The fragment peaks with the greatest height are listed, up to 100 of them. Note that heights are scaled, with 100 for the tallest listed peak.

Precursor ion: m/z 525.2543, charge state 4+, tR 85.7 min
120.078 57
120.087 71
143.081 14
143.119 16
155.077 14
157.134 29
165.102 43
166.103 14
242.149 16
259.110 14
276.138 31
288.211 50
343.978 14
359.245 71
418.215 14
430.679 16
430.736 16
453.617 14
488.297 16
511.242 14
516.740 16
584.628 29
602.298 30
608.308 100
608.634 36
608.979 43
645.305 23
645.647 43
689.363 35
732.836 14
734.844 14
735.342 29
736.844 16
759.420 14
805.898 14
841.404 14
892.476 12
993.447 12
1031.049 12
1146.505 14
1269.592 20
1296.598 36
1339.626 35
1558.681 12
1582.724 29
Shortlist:
* FQAAVLEELQELSNEALR plus a calcium ion in place of two protons (+37.947 Da), site not determined (prob. 0.40)
* something else (prob. 0.60)
Precursor neutral mass: 2096.988 Da
Interpreted peaks:
259.11 → b2-NH3+
276.14 → b2+
359.25 → y3+
418.22 → b4+
689.36 → y6+
734.84 → y12++
759.42 → b7+
1296.60 → b11+
1339.63 → y11+

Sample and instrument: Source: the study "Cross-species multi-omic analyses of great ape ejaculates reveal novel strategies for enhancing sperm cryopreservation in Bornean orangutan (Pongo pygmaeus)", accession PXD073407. Species in the dataset: Pan troglodytes and Pongo pygmaeus. Sample conditions: material: sperm cells. Digestion of the proteins employed trypsin. Measured on Orbitrap Fusion.